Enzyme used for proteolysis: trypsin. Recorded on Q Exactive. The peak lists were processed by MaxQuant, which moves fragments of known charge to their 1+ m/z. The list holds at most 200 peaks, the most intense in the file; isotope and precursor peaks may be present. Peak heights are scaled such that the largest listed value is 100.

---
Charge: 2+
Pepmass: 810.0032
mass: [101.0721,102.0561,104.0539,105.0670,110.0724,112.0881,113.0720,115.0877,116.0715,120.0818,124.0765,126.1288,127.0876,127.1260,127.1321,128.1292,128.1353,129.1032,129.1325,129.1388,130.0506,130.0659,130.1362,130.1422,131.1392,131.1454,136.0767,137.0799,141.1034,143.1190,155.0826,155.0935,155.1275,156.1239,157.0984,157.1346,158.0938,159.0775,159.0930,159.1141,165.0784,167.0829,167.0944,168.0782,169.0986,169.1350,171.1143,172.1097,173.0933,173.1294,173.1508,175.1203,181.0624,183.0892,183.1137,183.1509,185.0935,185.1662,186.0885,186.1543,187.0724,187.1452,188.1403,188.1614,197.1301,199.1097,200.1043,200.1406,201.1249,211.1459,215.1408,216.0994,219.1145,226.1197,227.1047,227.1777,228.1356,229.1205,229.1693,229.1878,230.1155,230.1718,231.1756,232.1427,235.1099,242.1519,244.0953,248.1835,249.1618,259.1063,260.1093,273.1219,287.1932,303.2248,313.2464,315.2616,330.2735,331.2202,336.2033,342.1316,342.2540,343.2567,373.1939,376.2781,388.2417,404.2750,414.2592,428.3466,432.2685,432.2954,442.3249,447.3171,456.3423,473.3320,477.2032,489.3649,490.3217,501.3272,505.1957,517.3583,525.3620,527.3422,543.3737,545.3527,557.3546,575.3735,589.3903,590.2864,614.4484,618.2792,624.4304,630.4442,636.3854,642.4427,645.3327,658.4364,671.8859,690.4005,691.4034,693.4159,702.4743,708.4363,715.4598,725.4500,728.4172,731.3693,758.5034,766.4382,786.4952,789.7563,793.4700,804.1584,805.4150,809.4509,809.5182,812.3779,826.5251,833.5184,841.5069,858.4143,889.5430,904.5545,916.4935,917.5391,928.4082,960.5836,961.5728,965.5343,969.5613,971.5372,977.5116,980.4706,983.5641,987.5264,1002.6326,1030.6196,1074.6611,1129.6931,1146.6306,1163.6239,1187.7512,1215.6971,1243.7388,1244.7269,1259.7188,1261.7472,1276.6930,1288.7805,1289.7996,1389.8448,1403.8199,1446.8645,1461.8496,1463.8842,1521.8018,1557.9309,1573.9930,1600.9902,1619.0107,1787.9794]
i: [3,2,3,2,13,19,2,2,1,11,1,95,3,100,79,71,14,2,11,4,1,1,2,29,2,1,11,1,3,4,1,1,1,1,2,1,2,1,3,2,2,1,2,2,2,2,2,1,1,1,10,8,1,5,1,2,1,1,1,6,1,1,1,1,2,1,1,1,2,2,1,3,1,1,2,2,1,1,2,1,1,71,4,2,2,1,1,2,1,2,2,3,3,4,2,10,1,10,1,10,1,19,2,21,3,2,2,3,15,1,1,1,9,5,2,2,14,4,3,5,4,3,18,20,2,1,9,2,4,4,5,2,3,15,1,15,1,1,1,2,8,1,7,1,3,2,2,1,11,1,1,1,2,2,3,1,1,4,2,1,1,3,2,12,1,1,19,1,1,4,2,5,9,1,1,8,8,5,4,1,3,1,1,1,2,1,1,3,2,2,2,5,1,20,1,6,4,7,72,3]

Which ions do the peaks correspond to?
376.2781 y1 +K(+229.16), 490.3217 y2 +N, 589.3903 y3 +V, 702.4743 y4 +L, 833.5184 y5 +M, 904.5545 y6 +A, 961.5728 y7 +G, 1074.6611 y8 +I, 1187.7512 y9 +L, 331.2202 b1 +(+229.16)-T, 432.2685 b2 +T, 545.3527 b3 +L, 658.4364 b4 +I, 715.4598 b5 +G, 786.4952 b6 +A, 917.5391 b7 +M, 1030.6196 b8 +L, 1129.6931 b9 +V, 1243.7388 b10 +N, 636.3854 y10-NH3++, 414.2592 b2-H2O, 527.3422 b3-H2O, 303.2248 a1, 404.2750 a2, 517.3583 a3, 630.4442 a4, 758.5034 a6, 889.5430 a7, 1002.6326 a8, 1619.0107 precursor, 242.1519 IGA internal, 260.1093 GAM internal, 373.1939 IGAM internal, 104.0539 imm M, 230.1718 whole tag, 126.1288 reporter, 127.1260 reporter, 127.1321 reporter, 128.1292 reporter, 128.1353 reporter, 129.1325 reporter, 129.1388 reporter, 130.1362 reporter, 130.1422 reporter, 131.1392 reporter, 131.1454 reporter, 231.1756 whole tag iso1

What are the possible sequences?
(+229.16)-TTLIGAMLVNK(+229.16)
Chance of being right: 99%
Alternatives: none